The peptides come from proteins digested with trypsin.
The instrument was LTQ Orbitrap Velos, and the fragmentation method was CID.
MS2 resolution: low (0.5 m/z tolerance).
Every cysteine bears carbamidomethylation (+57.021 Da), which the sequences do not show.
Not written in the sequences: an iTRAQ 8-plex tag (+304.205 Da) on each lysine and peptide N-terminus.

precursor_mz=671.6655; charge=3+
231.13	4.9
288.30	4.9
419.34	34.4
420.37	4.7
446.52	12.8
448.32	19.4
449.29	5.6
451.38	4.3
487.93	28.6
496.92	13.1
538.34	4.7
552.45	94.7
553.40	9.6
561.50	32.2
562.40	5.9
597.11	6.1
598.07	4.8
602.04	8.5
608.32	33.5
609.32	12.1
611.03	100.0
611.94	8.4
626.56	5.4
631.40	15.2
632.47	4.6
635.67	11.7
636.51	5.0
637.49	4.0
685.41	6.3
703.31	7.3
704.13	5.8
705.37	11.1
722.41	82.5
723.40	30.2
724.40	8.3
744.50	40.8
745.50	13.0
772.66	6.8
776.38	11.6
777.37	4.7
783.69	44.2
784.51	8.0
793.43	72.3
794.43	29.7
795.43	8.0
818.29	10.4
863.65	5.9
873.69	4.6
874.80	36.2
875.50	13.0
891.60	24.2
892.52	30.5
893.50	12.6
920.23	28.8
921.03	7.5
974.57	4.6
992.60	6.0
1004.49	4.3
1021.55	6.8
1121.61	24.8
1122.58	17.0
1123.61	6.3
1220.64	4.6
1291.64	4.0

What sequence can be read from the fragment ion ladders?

A precursor at m/z 671.6655 with charge 3+ means a neutral mass of 2011.975 Da.

y ladder, read from the C-terminal end, beginning with water plus a proton (19.018):
y2 288.30: +269.28 = possibly L/I + R
y3 448.32: +160.02 = C(+57.02)
y4 608.32: +160.00 = C(+57.02)
y5 722.41: +114.09 = N
y6 793.43: +71.02 = A
y7 892.52: +99.09 = V
y8 1021.55: +129.03 = E
From the final y ion to the full peptide (MH+): 991.43 = a gap, not read here

b series, reading in from the N-terminus, initial value a proton (1.007):
b1 419.34: +418.33 = N with the terminal +304.21
b3 631.40: +212.06 = possibly D + P, or L/I + V
b4 744.50: +113.10 = L/I
b5 891.60: +147.10 = F
b6 992.60: +101.00 = T
b7 1121.61: +129.01 = E
b8 1220.64: +99.03 = V
b9 1291.64: +71.00 = A

Sequence with mass gaps: N[212.06 Da]LFTEVANCC[269.28 Da]. Read L as L or I.

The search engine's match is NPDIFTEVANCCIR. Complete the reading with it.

The gap of 212.06 is PD, calculated 212.080.
The gap of 269.28 is IR, calculated 269.185.
Its calculated mass is 2011.976 Da, and the precursor gives 2011.975.

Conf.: 0.99
Peak labels: 288.30: y2 | 419.34: b1 | 420.37: b1 13C | 446.52: b5^2+ or y7^2+ | 448.32: y3 | 449.29: y3 13C | 496.92: b6^2+ | 552.45: b7-18^2+ | 561.50: b7^2+ | 602.04: b8-18^2+ | 608.32: y4 | 609.32: y4 13C | 611.03: b8^2+ | 626.56: y10-18^2+ | 631.40: b3 | 632.47: b3 13C | 635.67: y10^2+ | 705.37: y5-17 | 722.41: y5 | 723.40: y5 13C | 744.50: b4 | 745.50: b4 13C | 776.38: y6-17 | 777.37: y6-17 13C | 783.69: b11^2+ | 793.43: y6 | 794.43: y6 13C | 875.50: y7-17 | 891.60: b5 | 892.52: y7 | 893.50: y7 13C | 920.23: b13^2+ | 974.57: b6-18 | 992.60: b6 | 1004.49: y8-17 | 1021.55: y8 | 1121.61: b7 | 1220.64: b8 | 1291.64: b9